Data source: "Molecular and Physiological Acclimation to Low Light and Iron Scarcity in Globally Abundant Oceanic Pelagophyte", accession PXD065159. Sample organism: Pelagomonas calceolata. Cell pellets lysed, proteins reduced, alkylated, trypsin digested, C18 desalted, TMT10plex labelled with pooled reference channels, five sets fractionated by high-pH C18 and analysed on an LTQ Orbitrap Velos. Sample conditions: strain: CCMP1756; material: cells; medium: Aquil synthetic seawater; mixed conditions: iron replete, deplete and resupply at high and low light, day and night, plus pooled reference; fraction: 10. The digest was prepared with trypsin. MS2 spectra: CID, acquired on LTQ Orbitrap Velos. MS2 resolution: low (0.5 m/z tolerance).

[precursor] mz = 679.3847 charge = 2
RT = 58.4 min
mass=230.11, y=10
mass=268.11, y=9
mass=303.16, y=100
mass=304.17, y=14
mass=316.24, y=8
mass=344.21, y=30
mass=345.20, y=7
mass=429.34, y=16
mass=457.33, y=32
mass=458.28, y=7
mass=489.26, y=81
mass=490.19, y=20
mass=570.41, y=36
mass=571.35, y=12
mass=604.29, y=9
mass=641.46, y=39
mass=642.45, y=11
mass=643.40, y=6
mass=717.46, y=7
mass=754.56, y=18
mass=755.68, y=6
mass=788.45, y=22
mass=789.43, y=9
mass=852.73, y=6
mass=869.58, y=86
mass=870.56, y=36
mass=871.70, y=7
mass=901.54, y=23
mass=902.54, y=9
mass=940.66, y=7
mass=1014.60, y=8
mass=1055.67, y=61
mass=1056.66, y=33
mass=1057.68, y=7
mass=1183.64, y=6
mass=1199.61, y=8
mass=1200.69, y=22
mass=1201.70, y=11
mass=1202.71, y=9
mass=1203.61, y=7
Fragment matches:
y3 +GAR: 303.16
y5 +AD: 489.26
y6 +D: 604.29
y7 +L: 717.46
y8 +A: 788.45
y9 +L: 901.54
y10 +L: 1014.60
b1 +(+229.16)-N: 344.21
b2 +L: 457.33
b3 +L: 570.41
b4 +A: 641.46
b5 +L: 754.56
b6 +D: 869.58
b7 +A: 940.66
b8 +D: 1055.67
b10 +GA: 1183.64
a1: 316.24
a2: 429.34
b2 isotope: 458.28
y5 isotope: 490.19
b3 isotope: 571.35
b4 isotope: 642.45
b5 isotope: 755.68
y8 isotope: 789.43
b6 isotope: 870.56
y9 isotope: 902.54
b8 isotope: 1056.66
Peptide call: (+229.16)-NLLALDADGAR (almost certain, 99%)
PTMs: a TMT 6/10/11-plex tag on the N-terminus | Calculated mass: 1356.7564 Da | Intensity explained: 86% | Bonds covered: 9 of 10 | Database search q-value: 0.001 | Protein match: AAA+ ATPase domain-containing protein (PECAL_6P06590, A0A8J2X314) | Location: 104-114 | Taxon: Pelagomonas calceolata | Measured neutral mass: 1356.755 Da